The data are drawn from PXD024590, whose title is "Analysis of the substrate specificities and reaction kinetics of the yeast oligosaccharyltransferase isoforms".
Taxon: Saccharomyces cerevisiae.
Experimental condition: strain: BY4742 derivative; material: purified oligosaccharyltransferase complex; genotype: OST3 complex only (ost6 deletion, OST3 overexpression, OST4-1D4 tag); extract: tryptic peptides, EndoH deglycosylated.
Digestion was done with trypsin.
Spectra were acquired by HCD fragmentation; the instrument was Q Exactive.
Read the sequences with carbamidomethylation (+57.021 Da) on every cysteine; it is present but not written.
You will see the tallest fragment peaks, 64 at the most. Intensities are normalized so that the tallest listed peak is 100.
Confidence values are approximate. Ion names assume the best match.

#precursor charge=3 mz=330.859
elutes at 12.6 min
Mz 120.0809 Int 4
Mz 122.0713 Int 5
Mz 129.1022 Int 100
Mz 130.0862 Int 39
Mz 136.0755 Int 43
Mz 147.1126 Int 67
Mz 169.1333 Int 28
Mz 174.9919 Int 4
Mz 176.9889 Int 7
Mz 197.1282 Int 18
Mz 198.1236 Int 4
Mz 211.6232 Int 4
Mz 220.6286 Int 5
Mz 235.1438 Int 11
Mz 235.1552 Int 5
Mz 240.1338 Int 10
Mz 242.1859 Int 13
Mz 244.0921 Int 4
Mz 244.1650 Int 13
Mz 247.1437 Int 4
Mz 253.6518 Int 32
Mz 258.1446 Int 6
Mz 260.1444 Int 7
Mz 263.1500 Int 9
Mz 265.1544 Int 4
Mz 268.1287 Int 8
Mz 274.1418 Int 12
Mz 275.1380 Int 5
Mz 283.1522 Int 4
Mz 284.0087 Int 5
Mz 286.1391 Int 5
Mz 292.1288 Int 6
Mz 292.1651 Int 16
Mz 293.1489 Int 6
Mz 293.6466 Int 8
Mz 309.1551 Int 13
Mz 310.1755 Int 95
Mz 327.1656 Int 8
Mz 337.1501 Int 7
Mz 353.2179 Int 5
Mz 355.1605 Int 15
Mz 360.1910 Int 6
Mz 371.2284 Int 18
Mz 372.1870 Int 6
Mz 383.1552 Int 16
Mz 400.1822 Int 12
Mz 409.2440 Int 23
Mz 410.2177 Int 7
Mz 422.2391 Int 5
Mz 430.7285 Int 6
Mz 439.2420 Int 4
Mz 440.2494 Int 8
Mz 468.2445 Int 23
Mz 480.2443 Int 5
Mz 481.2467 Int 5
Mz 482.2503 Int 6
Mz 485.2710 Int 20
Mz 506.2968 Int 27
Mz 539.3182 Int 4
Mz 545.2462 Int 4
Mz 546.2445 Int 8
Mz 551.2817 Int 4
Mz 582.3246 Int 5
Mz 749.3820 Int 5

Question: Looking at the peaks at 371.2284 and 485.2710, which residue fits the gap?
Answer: The difference is 114.0426, which corresponds to asparagine (N), residue mass 114.0429.

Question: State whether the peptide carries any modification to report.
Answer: No, none.

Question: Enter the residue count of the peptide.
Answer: Residues: 8.

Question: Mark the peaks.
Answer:
- y(1), 147.1126
- y(2), 310.1755
- y(3), 409.2440
- y(4), 506.2968
- y(4) 2+, 253.6518
- y(6), 749.3820
- y(7) 2+, 439.2420
- b(2), 242.1859
- b(3), 371.2284
- b(4), 485.2710
- b(5), 582.3246
- y(1)-H2O, 129.1022
- y(1)-NH3, 130.0862
- y(2)-H2O, 292.1651
- y(2)-NH3, 293.1489
- y(7)-NH3 2+, 430.7285
- b(3)-H2O, 353.2179
- b(4)-NH3, 468.2445
- b(5)-NH3 2+, 283.1522
- int PV-CO, 169.1333
- int PV, 197.1282
- int KE-H2O, 240.1338
- int EN, 244.0921
- int KE, 258.1446
- int PVY, 360.1910
- int KEN, 372.1870
- imm Y, 136.0755

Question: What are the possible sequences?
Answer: LKENPVYK 0.99

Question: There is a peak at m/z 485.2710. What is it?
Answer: The m/z 485.2710 peak is b(4), meaning the first 4 residues (LKEN), charge 1+.

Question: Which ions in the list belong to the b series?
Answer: b2, b3, b4 and b5.

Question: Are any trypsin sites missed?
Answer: 1 in total, after K2.